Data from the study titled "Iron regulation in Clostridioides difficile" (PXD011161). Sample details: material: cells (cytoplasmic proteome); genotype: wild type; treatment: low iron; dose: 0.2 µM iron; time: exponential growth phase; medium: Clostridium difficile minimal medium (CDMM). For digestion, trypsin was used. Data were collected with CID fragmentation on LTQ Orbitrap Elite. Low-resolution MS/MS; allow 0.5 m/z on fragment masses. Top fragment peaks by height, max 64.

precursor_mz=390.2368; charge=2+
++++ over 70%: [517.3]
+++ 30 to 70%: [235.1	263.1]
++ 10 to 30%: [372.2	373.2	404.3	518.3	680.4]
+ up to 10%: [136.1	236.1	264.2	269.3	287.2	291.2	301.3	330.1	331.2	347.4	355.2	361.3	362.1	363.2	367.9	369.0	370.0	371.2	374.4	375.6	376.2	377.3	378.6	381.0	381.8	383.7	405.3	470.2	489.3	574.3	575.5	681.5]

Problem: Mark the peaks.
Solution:
mz,ion
291.2,y3+ +SGK
404.3,y4+ +L
517.3,y5+ +I
680.4,y6+ +Y
263.1,b2+ +VY
376.2,b3+ +I
489.3,b4+ +L
235.1,a2+
136.1,immonium Y
377.3,b3+ isotope
405.3,y4+ isotope
518.3,y5+ isotope
681.5,y6+ isotope

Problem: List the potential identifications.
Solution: VYILSGK 95%

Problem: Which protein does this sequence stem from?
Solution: Phosphoribosylformylglycinamidine synthase (purL, A0AAX3H3P0), residues 127 to 133 (other genes whose proteins hold it: 4).

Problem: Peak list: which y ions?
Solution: y3, y4, y5 and y6.